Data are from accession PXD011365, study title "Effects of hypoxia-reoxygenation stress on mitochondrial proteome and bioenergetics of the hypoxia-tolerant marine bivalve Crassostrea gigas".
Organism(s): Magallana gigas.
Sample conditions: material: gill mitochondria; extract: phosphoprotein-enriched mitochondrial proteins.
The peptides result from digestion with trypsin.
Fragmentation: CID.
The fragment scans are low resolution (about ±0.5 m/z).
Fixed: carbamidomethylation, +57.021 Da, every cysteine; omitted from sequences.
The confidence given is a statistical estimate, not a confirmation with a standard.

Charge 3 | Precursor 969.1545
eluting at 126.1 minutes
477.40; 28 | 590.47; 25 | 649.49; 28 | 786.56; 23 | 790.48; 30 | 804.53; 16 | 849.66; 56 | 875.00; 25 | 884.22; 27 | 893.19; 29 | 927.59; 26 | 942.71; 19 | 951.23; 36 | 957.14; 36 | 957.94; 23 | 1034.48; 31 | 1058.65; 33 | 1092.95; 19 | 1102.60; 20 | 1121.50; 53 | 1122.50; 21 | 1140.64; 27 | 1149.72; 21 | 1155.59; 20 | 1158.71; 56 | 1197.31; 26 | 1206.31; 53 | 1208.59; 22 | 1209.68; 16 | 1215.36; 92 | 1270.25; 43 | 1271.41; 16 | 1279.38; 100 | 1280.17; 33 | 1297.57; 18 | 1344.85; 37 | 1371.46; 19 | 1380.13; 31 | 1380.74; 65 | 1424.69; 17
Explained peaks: 1279.38 b24++ | 1215.36 b23++ | 1158.71 b22++ | 849.66 b16++ | 1121.50 y10+ | 1206.31 b23-H2O++ | 1270.25 b24-H2O++ | 1344.85 b25++ | 1058.65 b20++ | 1034.48 y9+ | 1380.13 b26++ | 790.48 y7+ | 893.19 b17++ | 649.49 b12++ | 477.40 y4+ | 884.22 b17-H2O++ | 927.59 b18-H2O++ | 590.47 y5+ | 786.56 b7+ | 1208.59 y11+ | 1149.72 b22-H2O++ | 1122.50 y10+ M+1 | 1371.46 b26-H2O++ | 1092.95 b21-H2O++ | 1297.57 b12+ | 1424.69 y13+ | 1209.68 y11+ M+1
Likeliest peptide: RTGNDLESTPIIIADTSSDESLLQMAK, probable, 90%
Formula: C121H205N33O47S | Precursor mass error: +1.0 ppm | Cleavages seen: 12 of 26 | Order taken from the database: R1-E7, S8-I12, I13-A14, D15-T16, D19-E20, S21-L22